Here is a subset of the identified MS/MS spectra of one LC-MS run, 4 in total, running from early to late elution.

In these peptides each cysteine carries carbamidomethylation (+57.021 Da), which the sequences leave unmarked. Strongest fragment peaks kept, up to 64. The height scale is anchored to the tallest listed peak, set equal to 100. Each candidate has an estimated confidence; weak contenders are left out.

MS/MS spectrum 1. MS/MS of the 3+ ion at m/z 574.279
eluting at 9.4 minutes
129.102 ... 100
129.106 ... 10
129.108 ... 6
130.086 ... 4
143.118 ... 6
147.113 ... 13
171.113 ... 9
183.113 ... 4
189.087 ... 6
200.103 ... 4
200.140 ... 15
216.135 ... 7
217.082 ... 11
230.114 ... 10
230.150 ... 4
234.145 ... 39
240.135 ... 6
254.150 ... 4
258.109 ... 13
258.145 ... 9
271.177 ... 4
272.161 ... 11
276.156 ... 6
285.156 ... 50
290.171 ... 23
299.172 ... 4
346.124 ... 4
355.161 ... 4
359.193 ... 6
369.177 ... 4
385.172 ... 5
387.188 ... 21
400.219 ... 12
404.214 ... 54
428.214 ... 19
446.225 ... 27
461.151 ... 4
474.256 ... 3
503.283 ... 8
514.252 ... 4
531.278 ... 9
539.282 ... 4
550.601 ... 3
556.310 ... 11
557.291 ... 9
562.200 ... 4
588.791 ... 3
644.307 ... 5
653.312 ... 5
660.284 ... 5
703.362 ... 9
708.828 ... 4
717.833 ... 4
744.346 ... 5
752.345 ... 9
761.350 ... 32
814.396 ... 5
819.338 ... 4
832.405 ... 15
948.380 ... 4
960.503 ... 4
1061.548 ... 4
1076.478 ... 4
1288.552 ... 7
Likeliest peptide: AKSEEN(+0.98)TKEEKPDSK (prob. 99%)
Chemical formula: C70H117N19O31
Fragment ions: 129.102 (y1-H2O), 234.145 (y2), 761.350 (y13^2+), 446.225 (y4), 387.188 (internal KEE), 428.214 (y4-H2O), 832.405 (y7), 200.140 (b2), 147.113 (y1), 556.310 (y5-H2O), 557.291 (y5-NH3), 752.345 (y13-H2O^2+), 531.278 (y9^2+), 703.362 (y6), 216.135 (y2-H2O), 359.193 (internal TKE), 814.396 (y7-H2O), 644.307 (y11-H2O^2+), 653.312 (y11^2+), 660.284 (b6), 744.346 (b13^2+), 708.828 (y12-H2O^2+), 369.177 (internal KEE-H2O), 461.151 (internal SEEN(+0.98)), 1061.548 (y9), 346.124 (internal SEE), 717.833 (y12^2+), 183.113 (b2-NH3), 130.086 (y1-NH3), 960.503 (y8), 588.791 (y10^2+), 550.601 (y14^3+)

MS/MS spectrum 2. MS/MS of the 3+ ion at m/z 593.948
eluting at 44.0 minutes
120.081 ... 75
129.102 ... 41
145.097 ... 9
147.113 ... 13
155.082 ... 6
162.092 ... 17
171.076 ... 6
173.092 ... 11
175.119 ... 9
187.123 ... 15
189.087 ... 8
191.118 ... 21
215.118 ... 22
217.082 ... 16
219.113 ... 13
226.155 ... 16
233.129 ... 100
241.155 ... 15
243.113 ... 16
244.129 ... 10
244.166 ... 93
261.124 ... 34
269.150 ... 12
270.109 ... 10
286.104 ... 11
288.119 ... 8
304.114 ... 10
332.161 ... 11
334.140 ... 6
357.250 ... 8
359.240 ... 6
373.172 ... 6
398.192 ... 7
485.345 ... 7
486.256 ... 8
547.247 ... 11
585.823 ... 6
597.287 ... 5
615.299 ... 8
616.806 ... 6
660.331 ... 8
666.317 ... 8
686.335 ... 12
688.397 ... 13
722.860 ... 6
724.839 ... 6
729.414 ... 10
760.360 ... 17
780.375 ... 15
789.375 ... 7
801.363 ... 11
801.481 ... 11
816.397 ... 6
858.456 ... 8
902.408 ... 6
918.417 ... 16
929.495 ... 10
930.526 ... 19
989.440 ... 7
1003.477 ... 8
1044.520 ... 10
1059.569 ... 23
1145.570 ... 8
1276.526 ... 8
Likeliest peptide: (+42.01)-AFATDSTDAEEDKIPK (prob. 99%)
Chemical formula: C76H118N18O31
Fragment ions: 233.129 (a2), 244.166 (y2), 120.081 (Imm-F), 129.102 (y1-H2O), 261.124 (b2), 191.118 (internal FA-CO), 760.360 (y14^2+), 217.082 (internal TD), 243.113 (b2-H2O), 226.155 (y2-H2O), 219.113 (internal FA), 147.113 (y1), 286.104 (internal TDS-H2O), 173.092 (internal AT), 332.161 (b3), 270.109 (internal ATD-H2O), 1044.520 (y9), 244.129 (internal DK), 929.495 (y8), 729.414 (y6), 304.114 (internal TDS), 145.097 (internal AT-CO), 189.087 (internal ST), 288.119 (internal ATD), 858.456 (y7), 1145.570 (y10), 486.256 (internal EDKI), 357.250 (y3), 485.345 (y4), 155.082 (internal AT-H2O), 171.076 (internal ST-H2O), 616.806 (y11^2+), 724.839 (y13^2+), 373.172 (internal EDK)

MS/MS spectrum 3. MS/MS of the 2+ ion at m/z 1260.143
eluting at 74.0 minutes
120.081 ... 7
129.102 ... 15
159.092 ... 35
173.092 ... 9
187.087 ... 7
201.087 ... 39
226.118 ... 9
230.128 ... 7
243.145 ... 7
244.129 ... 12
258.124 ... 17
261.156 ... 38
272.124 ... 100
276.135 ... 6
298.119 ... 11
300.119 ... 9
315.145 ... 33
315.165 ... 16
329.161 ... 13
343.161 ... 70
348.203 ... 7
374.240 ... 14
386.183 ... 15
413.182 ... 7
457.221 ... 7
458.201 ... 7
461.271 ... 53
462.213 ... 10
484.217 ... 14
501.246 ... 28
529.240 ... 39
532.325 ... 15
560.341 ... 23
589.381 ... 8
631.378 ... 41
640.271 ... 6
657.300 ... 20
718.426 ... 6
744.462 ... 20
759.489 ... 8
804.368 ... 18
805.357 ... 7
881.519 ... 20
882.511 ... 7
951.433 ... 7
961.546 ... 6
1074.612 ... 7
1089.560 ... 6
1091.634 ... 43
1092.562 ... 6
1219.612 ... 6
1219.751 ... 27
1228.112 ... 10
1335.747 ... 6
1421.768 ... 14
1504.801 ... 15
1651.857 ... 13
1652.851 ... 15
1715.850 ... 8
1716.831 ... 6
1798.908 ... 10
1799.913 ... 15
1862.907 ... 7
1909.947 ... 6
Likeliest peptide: AEAAWQFFM(+15.99)SDKPLHLAVSLNK (prob. 99%)
Chemical formula: C116H175N29O32S
Fragment ions: 272.124 (b3), 343.161 (b4), 461.271 (y4), 631.378 (y6), 201.087 (b2), 529.240 (b5), 261.156 (y2), 159.092 (Imm-W), 315.145 (internal WQ), 501.246 (a5), 1219.751 (y11), 560.341 (y5), 744.462 (y7), 881.519 (y8), 657.300 (b6), 804.368 (b7), 258.124 (internal AW), 315.165 (a4), 532.325 (internal PLHLA), 386.183 (internal AWQ), 129.102 (y1-H2O), 374.240 (y3), 329.161 (internal AAW), 244.129 (a3), 462.213 (internal WQF), 173.092 (a2), 120.081 (Imm-F), 458.201 (internal EAAW), 230.128 (internal AW-CO), 457.221 (internal AAWQ), 348.203 (internal PLH), 951.433 (b8), 243.145 (y2-H2O), 276.135 (internal QF), 640.271 (b6-NH3)

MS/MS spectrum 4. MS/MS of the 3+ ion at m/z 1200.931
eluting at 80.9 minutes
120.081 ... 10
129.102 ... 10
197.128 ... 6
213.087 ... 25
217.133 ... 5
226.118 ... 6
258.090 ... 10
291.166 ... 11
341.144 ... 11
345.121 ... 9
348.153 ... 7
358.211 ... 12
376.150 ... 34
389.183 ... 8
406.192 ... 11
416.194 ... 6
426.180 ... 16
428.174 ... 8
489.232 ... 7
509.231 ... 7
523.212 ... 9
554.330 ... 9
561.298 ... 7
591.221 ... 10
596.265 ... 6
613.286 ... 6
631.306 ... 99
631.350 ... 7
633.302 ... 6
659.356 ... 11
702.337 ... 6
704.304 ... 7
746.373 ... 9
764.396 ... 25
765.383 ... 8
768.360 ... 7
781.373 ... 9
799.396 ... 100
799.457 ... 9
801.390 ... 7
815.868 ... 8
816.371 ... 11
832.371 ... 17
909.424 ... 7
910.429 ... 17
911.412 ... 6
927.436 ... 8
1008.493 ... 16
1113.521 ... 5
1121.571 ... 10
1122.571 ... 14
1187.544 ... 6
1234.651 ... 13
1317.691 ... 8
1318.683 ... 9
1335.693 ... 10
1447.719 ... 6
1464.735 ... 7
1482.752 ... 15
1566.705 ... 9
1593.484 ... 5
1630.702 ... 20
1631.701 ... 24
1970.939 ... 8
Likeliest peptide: KLGSNTYPFLLTFPDYLPCSVM(+15.99)LQPAPQDSGK (prob. 90%)
Chemical formula: C164H250N38O49S2
Fragment ions: 799.396 (y8), 631.306 (y6), 376.150 (internal PDY), 213.087 (internal PD), 764.396 (b7), 910.429 (y9-NH3), 358.211 (internal PFL), 291.166 (y3), 341.144 (internal PQD), 659.356 (b12-H2O^2+), 816.371 (y15^2+ M+1), 406.192 (y4), 120.081 (Imm-F), 258.090 (internal PC), 591.221 (internal PCSVM(+15.99)), 129.102 (y1-H2O), 1318.683 (b12-NH3), 781.373 (y8-H2O), 345.121 (internal PCS), 746.373 (b7-H2O), 927.436 (y9), 815.868 (y15^2+), 428.174 (internal PQDS), 389.183 (internal M(+15.99)LQ), 909.424 (y9-H2O), 509.231 (internal PAPQD), 704.304 (internal PCSVM(+15.99)L), 561.298 (b10^2+), 489.232 (internal PDYL), 226.118 (internal QP), 702.337 (y7), 613.286 (y6-H2O), 596.265 (internal PAPQDS)

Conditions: Species: Homo sapiens. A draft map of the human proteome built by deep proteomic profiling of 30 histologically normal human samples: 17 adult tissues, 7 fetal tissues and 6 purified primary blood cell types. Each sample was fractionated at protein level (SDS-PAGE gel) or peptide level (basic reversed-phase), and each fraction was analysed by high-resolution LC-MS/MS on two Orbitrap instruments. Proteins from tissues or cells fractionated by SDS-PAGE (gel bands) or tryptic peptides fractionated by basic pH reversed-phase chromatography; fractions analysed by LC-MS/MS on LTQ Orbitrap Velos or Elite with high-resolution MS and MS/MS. Conditions of this sample: clinical group: histologically normal; time: adult; material: retina; extract: SDS-PAGE gel protein fractionation; method: gel fractionation, LTQ Orbitrap Elite; fraction: 14. Peptides were produced with trypsin as the protease. The fragments were produced by HCD.